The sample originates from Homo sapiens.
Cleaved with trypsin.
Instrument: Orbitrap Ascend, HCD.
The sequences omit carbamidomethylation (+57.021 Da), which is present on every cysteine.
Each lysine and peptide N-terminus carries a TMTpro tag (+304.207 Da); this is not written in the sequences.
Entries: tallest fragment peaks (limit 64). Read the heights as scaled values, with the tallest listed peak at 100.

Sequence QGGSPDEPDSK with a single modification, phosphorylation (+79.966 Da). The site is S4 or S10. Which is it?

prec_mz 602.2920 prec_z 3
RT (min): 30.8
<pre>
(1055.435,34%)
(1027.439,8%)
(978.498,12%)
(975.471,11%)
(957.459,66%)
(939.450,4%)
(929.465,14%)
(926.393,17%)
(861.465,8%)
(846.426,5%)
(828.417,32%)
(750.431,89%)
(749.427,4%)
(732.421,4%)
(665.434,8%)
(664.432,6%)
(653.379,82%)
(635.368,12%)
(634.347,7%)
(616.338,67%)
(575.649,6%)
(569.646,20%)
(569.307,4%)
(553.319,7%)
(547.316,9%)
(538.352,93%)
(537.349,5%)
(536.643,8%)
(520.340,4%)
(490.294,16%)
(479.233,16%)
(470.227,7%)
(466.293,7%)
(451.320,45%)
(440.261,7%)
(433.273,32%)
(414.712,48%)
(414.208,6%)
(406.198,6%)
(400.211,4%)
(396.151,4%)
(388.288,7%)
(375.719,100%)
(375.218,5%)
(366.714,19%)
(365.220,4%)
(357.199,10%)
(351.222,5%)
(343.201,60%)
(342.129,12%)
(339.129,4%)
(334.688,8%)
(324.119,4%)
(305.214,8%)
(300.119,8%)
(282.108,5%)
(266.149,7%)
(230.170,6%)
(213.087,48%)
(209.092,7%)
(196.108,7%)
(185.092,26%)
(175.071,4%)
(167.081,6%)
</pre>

site: S4 | peptide: QGGS[Phospho]PDEPDSK. Take y4^2 at 375.719, y2 at 538.352 and y4 at 750.431: this evidence fits S4 and not S10.

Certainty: very high, 99%
Marked peaks: 451.32 y1; 538.35 y2; 653.38 y3; 750.43 y4; 375.72 y4^2; 433.27 b1; 490.29 b2; 547.32 b3; 926.39 b6; 1055.44 b7; 520.34 y2-H2O; 635.37 y3-H2O; 732.42 y4-H2O; 366.71 y4-H2O^2; 861.47 y5-H2O; 616.34 b4-H3PO4; 828.42 b6-H3PO4; 957.46 b7-H3PO4; 1027.44 a7; 185.09 internal PD-CO; 213.09 internal PD; 282.11 internal PDS-H2O; 300.12 internal PDS; 324.12 internal PDE-H2O; 342.13 internal PDE; 305.21 intact tag